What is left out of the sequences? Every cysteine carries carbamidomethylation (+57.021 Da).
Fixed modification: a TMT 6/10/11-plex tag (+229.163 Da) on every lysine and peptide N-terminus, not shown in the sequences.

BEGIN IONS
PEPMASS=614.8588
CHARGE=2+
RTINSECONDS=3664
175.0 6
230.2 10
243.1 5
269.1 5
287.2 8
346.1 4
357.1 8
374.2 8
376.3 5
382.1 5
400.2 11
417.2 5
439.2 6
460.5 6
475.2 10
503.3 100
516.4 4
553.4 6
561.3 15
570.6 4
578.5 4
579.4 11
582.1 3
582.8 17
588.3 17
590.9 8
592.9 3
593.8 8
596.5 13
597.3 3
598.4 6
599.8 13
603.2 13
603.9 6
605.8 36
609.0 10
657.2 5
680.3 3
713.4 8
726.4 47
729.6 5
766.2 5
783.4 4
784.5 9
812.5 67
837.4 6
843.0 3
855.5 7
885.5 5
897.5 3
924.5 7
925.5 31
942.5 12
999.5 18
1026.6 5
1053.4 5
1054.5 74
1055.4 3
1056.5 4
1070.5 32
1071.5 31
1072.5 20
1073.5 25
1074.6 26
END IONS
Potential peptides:
  GSELPVLER [confident]
Molecular formula: C51[13C]4H94N13[15N]O17; Calculated mass: 1227.7026 Da; Share of listed intensity explained: 55%; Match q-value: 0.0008; Protein: Threonine--tRNA ligase, mitochondrial (TARS2, Q9BW92); Precursor neutral mass: 1227.703 Da
Identified fragments: 175.0 (y_1 +R), 417.2 (y_3 +LE), 516.4 (y_4 +V), 726.4 (y_6 +LP), 855.5 (y_7 +E), 942.5 (y_8 +S), 287.2 (b_1 +G), 374.2 (b_2 +S), 503.3 (b_3 +E), 713.4 (b_5 +LP), 812.5 (b_6 +V), 925.5 (b_7 +L), 1054.5 (b_8 +E), 400.2 (y_3-NH3), 837.4 (y_7-H2O), 924.5 (y_8-H2O), 598.4 (b_4-H2O), 346.1 (a_2), 475.2 (a_3), 588.3 (a_4), 1026.6 (a_8), 605.8 (prec-H2O^2), 1055.4 (b_8 iso1)

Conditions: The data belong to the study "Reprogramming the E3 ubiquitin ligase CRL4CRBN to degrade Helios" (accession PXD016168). Source species: Homo sapiens. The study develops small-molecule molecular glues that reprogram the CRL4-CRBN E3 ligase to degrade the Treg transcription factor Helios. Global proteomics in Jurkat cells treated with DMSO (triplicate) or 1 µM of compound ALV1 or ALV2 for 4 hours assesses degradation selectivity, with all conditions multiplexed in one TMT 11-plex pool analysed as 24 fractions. Recorded for this sample: run type: fraction series; strain: Jurkat; material: cells; health: T-cell acute lymphoblastic leukemia cell line; time: 4 hours; tmt channels: vehicle (DMSO) x3, ALV1 1 µM, ALV2 1 µM; fraction: 5. Proteolytic enzyme: trypsin. The measurements used Orbitrap Fusion Lumos as the mass spectrometer and CID for fragmentation. Fragment tolerance: 0.5 m/z.